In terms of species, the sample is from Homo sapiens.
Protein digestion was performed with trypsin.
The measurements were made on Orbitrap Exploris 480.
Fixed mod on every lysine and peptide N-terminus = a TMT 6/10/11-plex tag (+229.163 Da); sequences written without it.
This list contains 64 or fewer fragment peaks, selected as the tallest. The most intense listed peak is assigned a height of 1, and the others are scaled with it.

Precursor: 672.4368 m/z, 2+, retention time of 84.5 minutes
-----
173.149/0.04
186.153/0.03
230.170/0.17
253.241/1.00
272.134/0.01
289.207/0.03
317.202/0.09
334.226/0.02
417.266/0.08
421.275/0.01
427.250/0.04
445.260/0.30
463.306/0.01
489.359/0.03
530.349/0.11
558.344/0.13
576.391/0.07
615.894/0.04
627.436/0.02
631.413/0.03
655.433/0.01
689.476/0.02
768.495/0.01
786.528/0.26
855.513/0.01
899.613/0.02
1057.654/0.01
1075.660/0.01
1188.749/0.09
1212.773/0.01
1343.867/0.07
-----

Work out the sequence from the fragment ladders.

The neutral mass calculated from the precursor m/z 672.4368 and charge 2+ is 1342.859 Da.

We read the y series from the C-terminus, starting from water plus a proton (19.018):
y2 489.359: +470.341 = a gap that may be K(+229.16) + L/I (this step gives no order)
y3 576.391: +87.032 = S
y4 689.476: +113.085 = L/I
y5 786.528: +97.052 = P
y6 899.613: +113.085 = L/I
From: last y ion; to: whole peptide (MH+); difference: 444.25 = a gap that may be N + T, or Q + S, after taking off the terminal +229.16 (this step gives no order)

In the b series, reading runs from the N-terminus and begins at a proton (1.007):
b1 317.202: +316.195 = S with the terminal +229.16
b2 445.260: +128.058 = Q
b3 558.344: +113.084 = L/I
b 855.513: +297.169 = a stretch that the mass alone does not identify
b 1212.773: +357.260 = K(+229.16)
Gap from the last b ion to MH+ - H2O: 113.08 = L/I

The matched peptide reads SQIPLSKI and has a calculated mass of 1342.859 Da. Telling L from I takes more than these masses.

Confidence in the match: 99%
Assigned peaks:
* 445.260 = b2
* 786.528 = y5
* 230.170 = whole tag
* 558.344 = b3
* 530.349 = a3
* 317.202 = b1
* 417.266 = a2
* 576.391 = y3
* 1343.867 = precursor
* 427.250 = b2-H2O
* 489.359 = y2
* 289.207 = a1
* 899.613 = y6
* 689.476 = y4
* 655.433 = internal-PLSK
* 1212.773 = b7
* 855.513 = b6